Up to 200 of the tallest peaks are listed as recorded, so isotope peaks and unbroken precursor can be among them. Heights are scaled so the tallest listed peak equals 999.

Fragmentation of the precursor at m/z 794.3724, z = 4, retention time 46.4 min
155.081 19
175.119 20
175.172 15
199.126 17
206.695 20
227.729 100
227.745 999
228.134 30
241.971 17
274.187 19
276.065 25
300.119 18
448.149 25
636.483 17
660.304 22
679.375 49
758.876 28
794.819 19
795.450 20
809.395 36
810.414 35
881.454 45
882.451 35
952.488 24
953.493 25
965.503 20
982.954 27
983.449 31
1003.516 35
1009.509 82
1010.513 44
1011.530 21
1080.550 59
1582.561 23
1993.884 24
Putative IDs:
1. ESTFGYVHGVSGPVVTAC(cam)DMAGAAMYELVR (0.90)
Mods: carbamidomethylation on C18; Elemental formula: C138H212N36O44S3; Theoretical neutral mass: 3173.4620 Da; Explained intensity: 27%; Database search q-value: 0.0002; Measured neutral mass: 3173.460 Da
Peak labels: [(175.119, "y(1)+"), (274.187, "y(2)+"), (300.119, "b(3)-H2O+"), (448.149, "internal TAC(cam)D"), (679.375, "y(5)+"), (758.876, "b(15)++"), (809.395, "b(16)++"), (810.414, "y(6)+"), (881.454, "y(7)+"), (882.451, "y(7)+ isotope"), (952.488, "y(8)+"), (953.493, "y(8)+ isotope"), (1009.509, "y(9)+"), (1010.513, "y(9)+ isotope"), (1080.550, "y(10)+")]

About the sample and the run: Digestion of the proteins employed trypsin. Fragmentation: HCD.